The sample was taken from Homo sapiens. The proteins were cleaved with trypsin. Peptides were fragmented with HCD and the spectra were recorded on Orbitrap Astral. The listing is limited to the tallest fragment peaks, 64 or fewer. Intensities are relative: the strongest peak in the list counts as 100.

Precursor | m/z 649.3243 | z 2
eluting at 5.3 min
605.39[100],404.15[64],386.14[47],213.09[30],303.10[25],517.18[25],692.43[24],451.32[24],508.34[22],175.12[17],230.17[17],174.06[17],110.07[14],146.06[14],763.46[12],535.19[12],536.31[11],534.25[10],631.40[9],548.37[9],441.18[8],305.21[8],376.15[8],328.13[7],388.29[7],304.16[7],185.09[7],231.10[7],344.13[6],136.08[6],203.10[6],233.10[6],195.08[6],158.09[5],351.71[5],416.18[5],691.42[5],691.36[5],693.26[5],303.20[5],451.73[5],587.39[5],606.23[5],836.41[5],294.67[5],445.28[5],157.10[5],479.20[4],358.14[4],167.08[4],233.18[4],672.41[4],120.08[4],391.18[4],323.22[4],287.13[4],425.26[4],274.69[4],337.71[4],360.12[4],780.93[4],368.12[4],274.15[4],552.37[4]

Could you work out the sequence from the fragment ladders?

The 2+ precursor at m/z 649.3243 corresponds to a neutral mass of 1296.634 Da.

The y ions, taken from the C-terminus, build up from water plus a proton (19.018):
y1 451.32: +432.30 = K(+304.21)
y2 508.34: +57.02 = G
y3 605.39: +97.05 = P
y4 692.43: +87.04 = S
y5 763.46: +71.03 = A
Gap from the last y ion to MH+: 534.18 = residues not identified by this step

b series (read from the N-terminus; start 1.007, a proton):
b1 174.06: +173.05 = M with the terminal +42.01
b2 303.10: +129.04 = E
b3 404.15: +101.05 = T
b4 535.19: +131.04 = M
b5 606.23: +71.04 = A
b6 693.26: +87.03 = S
From the last b ion to the whole peptide (MH+, less water): 586.37 = residues not identified by this step

The spectrum is assigned to (+42.01)-METMASPGK(+304.21), calculated mass 1296.638 Da.

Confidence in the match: 0.99
Peak annotations: [(146.06, "a1"), (157.10, "int SP-CO"), (167.08, "int SP-H2O"), (174.06, "b1"), (185.09, "int SP"), (203.10, "int ET-CO"), (213.09, "int ET-H2O"), (231.10, "int ET"), (233.10, "int TM"), (303.10, "b2"), (305.21, "cleaved tag"), (337.71, "y4-H2O 2+"), (376.15, "a3"), (386.14, "b3-H2O"), (404.15, "b3"), (451.32, "y1"), (508.34, "y2"), (517.18, "b4-H2O"), (535.19, "b4"), (605.39, "y3"), (606.23, "b5"), (692.43, "y4"), (693.26, "b6"), (763.46, "y5")]